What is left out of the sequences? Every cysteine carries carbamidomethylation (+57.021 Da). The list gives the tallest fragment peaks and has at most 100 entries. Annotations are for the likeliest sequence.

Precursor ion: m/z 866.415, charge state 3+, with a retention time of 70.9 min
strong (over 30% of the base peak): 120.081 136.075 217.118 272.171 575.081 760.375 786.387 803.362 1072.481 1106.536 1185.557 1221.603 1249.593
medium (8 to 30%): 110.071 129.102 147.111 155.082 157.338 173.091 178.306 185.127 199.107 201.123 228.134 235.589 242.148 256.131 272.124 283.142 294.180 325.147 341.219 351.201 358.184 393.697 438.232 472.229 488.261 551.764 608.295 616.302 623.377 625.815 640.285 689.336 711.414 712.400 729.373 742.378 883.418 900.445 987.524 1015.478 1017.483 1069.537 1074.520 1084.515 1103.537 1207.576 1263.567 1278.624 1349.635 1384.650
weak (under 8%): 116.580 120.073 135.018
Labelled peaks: 147.111 y1, 294.180 y2, 351.201 y3, 488.261 y4, 689.336 y6, 786.387 y7, 393.697 y7(2+), 900.445 y8, 1072.481 y10, 1185.557 y11, 358.184 b3, 760.375 b7, 1015.478 b10, 551.764 b11(2+), 1249.593 b12, 129.102 y1-H2O, 883.418 y8-NH3, 1084.515 b11-H2O, 616.302 b12-H2O(2+), 1221.603 a12, 155.082 internal PG, 199.107 internal TP, 640.285 internal PNSHGF, 110.071 imm H, 120.081 imm F, 136.075 imm Y
Possible sequences:
- SNRPGFTPTGSFYLGDNPNSHGFK [0.90]
Elemental formula: C116H165N33O36
Monoisotopic mass: 2596.2095 Da
Explained intensity: 47%
Backbone bonds with an ion: 14 of 23
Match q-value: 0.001
Order taken from the database: S1-R3, P4-T7, P8-G10, G15-D16, N19-S20

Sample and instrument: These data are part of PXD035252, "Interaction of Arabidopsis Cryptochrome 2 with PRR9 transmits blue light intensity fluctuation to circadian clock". Species of origin: Arabidopsis thaliana. The digestion used trypsin. Fragmentation was carried out by HCD, with Orbitrap Fusion Lumos as the instrument.